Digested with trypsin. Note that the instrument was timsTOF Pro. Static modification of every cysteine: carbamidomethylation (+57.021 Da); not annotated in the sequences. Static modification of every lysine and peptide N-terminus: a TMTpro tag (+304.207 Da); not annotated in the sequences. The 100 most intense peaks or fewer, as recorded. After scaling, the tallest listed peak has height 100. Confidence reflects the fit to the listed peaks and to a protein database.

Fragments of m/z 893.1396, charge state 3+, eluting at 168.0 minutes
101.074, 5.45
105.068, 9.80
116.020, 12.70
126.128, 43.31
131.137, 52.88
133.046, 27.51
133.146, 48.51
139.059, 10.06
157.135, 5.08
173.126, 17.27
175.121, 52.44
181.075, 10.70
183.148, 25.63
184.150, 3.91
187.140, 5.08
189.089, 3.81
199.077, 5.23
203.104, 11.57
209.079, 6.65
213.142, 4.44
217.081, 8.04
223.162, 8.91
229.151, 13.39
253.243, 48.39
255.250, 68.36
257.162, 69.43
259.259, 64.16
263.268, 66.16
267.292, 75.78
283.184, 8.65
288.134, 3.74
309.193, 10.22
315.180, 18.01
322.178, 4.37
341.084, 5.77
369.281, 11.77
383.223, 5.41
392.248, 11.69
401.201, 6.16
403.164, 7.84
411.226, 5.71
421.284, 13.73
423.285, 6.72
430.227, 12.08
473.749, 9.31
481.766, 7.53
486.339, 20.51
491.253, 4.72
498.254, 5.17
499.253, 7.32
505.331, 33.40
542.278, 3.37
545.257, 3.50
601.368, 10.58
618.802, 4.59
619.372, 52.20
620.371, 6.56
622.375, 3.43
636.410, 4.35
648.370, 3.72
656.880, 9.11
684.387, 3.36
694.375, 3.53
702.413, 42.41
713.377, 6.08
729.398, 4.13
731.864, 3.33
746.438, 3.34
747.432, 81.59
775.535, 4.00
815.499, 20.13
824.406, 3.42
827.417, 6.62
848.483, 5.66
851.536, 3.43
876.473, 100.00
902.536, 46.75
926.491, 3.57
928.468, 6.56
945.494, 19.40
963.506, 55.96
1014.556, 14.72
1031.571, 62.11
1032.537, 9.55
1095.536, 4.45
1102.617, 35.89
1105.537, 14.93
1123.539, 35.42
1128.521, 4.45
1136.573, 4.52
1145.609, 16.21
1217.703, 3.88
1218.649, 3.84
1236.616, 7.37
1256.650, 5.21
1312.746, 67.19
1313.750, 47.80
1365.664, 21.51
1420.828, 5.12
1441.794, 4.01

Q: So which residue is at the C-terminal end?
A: That is arginine (R).

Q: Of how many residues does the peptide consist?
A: 21 residues long.

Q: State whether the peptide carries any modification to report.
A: No, there is none to report.

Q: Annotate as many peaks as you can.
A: 175.121: y1, 486.339: y4, 601.368: y5, 702.413: y6, 815.499: y7, 902.536: y8, 1031.571: y9, 1102.617: y10, 1312.746: y12, 656.880: y12 2+, 1441.794: y13, 392.248: b1, 505.331: b2, 619.372: b3, 747.432: b4, 876.473: b5, 963.506: b6, 1123.539: b7, 1236.616: b8, 1365.664: b9, 257.162: y2-NH3, 1014.556: y9-NH3, 648.370: y12-NH3 2+, 945.494: b6-H2O, 1105.537: b7-H2O, 848.483: a5, 1095.536: a7, 189.089: int. ES-CO, 217.081: int. ES, 401.201: int. LAES, 403.164: int. CIE, 411.226: int. EPLA, 498.254: int. PLAES, 126.128: reporter, 131.137: reporter, 133.146: reporter, 620.371: b3 M+1, 1313.750: y12 M+1

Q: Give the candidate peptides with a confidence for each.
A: {"SINQESCIEPLAESITDVLVR": 0.99}

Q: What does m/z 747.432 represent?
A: Ion b4 is the peak at m/z 747.432: the first 4 residues (SINQ), charge 1+.

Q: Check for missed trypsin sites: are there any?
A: Missed cleavages: none.